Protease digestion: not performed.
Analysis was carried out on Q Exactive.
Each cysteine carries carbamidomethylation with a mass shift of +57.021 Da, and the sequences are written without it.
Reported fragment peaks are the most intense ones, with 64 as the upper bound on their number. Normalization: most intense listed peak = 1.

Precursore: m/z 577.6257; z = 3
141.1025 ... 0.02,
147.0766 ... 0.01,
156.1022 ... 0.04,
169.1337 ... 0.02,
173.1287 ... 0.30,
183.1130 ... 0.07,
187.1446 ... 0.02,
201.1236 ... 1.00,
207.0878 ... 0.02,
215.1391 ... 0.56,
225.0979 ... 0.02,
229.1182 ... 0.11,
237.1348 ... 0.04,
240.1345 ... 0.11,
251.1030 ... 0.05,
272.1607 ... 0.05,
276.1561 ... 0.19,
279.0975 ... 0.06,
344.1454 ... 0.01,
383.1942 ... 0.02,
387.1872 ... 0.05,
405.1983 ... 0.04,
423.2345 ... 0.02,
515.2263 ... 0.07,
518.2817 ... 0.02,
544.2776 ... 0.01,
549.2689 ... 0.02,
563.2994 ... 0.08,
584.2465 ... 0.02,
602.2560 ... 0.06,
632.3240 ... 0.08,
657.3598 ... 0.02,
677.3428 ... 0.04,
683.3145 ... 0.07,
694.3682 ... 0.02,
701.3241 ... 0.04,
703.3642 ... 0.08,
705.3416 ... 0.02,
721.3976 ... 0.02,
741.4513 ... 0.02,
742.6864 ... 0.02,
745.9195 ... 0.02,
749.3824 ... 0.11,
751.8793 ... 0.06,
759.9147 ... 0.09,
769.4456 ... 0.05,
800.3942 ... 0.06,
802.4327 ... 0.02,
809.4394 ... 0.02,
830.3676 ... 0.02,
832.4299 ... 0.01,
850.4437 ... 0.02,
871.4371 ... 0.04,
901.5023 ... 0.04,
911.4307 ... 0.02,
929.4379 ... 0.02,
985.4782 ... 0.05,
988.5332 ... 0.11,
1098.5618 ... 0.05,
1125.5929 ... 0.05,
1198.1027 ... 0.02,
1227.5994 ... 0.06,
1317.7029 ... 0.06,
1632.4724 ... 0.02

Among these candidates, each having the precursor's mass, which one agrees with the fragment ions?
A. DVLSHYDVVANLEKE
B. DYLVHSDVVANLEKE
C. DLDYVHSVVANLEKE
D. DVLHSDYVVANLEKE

C, i.e. DLDYVHSVVANLEKE. Matches among the b and y ions: 9 for A, 10 for B, 16 for C and 9 for D.

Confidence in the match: confident
Ion assignments:
201.1236,a2
276.1561,y2
229.1182,b2
988.5332,y9
703.3642,y6
632.3240,y5
563.2994,y10++
515.2263,internal-DYVH
751.8793,y13++
279.0975,internal-DY
251.1030,internal-DY-CO
387.1872,y3-H2O
1125.5929,y10
405.1983,y3
237.1348,internal-VH
901.5023,y8
423.2345,internal-VHSV
225.0979,internal-HS
802.4327,y7
830.3676,b7
929.4379,b8
694.3682,y12++
911.4307,b8-H2O
518.2817,y4
207.0878,internal-HS-H2O
344.1454,b3